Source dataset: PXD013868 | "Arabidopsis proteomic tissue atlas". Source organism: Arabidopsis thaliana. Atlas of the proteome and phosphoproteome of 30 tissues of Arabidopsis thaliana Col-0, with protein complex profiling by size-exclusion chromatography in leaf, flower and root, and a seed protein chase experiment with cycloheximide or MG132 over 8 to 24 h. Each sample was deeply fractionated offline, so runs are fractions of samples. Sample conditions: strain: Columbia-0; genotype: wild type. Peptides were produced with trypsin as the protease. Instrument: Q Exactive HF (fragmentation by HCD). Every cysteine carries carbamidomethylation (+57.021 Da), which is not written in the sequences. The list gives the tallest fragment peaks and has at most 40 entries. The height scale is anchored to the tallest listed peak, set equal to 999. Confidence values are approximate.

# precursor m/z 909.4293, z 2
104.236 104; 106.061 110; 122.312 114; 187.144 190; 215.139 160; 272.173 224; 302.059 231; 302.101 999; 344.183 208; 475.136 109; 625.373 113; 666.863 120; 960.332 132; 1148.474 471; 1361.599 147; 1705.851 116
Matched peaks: a2+ at 187.144; b2+ at 215.139; int DDA at 302.101; b3+ at 344.183; y10+ at 1148.474; y12+ at 1361.599
Match: TLEINVSNENVEDDAR
Confidence: good
Formula: C73H120N22O32 | Calculated monoisotopic mass: 1816.8439 Da | Cleavages seen: 4 of 15 | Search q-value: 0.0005 | Order not fixed by the main ion series: T1-L2, N5-V6, S7-R16